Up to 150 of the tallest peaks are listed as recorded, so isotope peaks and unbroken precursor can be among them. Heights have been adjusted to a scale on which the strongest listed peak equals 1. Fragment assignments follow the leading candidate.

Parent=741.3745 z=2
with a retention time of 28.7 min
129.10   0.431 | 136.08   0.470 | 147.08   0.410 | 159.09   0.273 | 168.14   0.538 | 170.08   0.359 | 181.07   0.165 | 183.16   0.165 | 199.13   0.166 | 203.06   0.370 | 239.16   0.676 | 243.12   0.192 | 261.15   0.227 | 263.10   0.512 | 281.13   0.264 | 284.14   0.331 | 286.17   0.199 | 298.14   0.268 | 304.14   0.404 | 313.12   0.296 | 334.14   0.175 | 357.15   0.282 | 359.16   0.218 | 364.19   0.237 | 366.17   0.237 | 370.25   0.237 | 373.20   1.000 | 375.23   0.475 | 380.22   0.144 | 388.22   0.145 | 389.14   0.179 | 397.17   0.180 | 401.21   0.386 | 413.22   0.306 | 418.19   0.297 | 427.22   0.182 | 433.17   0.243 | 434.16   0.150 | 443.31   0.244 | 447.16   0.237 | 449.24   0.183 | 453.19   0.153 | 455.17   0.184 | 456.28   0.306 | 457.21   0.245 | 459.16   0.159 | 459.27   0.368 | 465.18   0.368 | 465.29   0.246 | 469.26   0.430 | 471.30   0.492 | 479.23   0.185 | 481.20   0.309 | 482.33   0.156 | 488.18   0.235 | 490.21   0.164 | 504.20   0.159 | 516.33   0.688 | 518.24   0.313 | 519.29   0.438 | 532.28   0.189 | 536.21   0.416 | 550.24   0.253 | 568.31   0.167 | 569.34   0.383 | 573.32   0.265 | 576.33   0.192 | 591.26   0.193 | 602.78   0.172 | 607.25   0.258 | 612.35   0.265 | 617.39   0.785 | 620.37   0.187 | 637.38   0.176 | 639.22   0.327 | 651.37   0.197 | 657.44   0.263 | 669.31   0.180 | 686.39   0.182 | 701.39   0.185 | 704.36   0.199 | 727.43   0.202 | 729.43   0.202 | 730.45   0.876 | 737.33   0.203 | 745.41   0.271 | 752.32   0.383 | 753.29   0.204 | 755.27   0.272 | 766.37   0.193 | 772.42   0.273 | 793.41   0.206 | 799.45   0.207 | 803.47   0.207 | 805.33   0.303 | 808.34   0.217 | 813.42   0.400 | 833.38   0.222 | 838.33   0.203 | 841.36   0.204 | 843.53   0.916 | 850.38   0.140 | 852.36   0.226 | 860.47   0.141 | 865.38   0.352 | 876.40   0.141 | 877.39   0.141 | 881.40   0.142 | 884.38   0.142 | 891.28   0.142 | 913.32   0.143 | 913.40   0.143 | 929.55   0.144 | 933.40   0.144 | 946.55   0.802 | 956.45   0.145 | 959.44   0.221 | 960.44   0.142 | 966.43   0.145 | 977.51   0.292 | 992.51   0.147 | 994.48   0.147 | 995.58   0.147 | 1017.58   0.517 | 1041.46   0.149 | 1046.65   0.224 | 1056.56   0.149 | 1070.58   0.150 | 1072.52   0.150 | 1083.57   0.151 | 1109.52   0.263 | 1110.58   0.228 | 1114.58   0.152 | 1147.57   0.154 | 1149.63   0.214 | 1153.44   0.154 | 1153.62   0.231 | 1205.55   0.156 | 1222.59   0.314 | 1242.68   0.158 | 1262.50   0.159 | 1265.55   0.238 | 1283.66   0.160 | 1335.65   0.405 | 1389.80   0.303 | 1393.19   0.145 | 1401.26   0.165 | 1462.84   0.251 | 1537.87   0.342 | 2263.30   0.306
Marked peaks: 843.53 = y8, 730.45 = y7, 946.55 = y9, 617.39 = y6, 516.33 = y5, 1017.58 = y10, 536.21 = b5, 147.08 = y1, 1335.65 = b13, 752.32 = b7, 203.06 = b2, 465.18 = b4, 865.38 = b8, 639.22 = b6, 1222.59 = b12, 370.25 = internal-KAGL, 447.16 = b4-18, 334.14 = internal-FDA, 602.78 = b12-18^2+, 1205.55 = b12-17, 1147.57 = b11-18, 1114.58 = y11-18, 966.43 = b9, 388.22 = y4, 929.55 = y9-17
Shortlist:
  SDFDACLITKAGLQ [99%]
Modified residues: none
Calculated monoisotopic mass: 1480.7232 Da
Mass error: +7.6 ppm
Explained intensity: 24%
Bonds covered: 10 of 13
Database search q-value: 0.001
Protein: CD59 glycoprotein (CD59, P13987)
Protein's organism: Homo sapiens
Residues the ladder does not order: S1-D2, F3-D4, A11-G12

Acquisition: The sample is from Homo sapiens. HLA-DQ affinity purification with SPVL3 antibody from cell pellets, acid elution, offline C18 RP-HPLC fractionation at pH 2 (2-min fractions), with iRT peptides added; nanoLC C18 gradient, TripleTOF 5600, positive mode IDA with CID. No protease step here; the peptides were measured undigested. Tandem mass spectra were obtained on TripleTOF 5600.